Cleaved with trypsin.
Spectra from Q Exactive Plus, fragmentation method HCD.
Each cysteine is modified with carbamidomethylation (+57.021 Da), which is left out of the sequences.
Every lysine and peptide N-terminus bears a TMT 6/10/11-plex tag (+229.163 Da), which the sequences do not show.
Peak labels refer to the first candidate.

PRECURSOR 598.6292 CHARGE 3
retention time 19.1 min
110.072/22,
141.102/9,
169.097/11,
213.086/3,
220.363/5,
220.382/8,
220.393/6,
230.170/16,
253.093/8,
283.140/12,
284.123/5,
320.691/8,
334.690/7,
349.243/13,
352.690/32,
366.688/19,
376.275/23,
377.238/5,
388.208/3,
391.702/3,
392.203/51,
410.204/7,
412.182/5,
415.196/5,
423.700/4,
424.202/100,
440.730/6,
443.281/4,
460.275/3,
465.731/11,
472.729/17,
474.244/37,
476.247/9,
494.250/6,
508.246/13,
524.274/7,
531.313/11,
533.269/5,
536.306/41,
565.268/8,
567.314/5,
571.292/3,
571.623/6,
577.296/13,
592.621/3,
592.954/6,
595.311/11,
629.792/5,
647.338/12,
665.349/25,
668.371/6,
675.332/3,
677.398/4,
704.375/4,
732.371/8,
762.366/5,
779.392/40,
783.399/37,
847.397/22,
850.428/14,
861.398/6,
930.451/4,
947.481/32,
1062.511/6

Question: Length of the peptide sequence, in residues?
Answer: Number of residues: 11.

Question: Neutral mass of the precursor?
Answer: Neutral mass: 1792.866 Da; formula: (m/z − 1.00728) × 3.

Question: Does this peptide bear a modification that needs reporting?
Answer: Yes. On the peptide: oxidation on M2.

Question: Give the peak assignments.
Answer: y1 +K at 376.275, y2 +C at 536.306, y3 +E at 665.349, y4 +N at 779.392, y5 +A at 850.428, y6 +P at 947.481, y6++ at 474.244, y7 +D at 1062.511, b1 +F at 377.238, b2 +M[+15.9949] at 524.274, b3 +A at 595.311, b4 +H at 732.371, b4++ at 366.688, b5 +D at 847.397, b5++ at 424.202, b6++ +P at 472.729, b7++ +A at 508.246, b8++ +N at 565.268, b9++ +E at 629.792, y3-H2O at 647.338, y4-NH3 at 762.366, y6-NH3 at 930.451, y6-NH3++ at 465.731, b2-CH4SO at 460.275, b3-CH4SO at 531.313, b3-H2O at 577.296, b4-CH4SO at 668.371, b5-CH4SO at 783.399, b5-H2O++ at 415.196, a1 at 349.243, a3 at 567.314, a4 at 704.375, precursor-H2O+++ at 592.621, precursor-NH3+++ at 592.954, PA-CO internal at 141.102, PA internal at 169.097, DP internal at 213.086, HD internal at 253.093, PAN internal at 283.140, DPA internal at 284.123, PANE internal at 412.182, imm. H at 110.072, intact tag at 230.170

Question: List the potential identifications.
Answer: FM[+15.9949]AHDPANECK - 0.99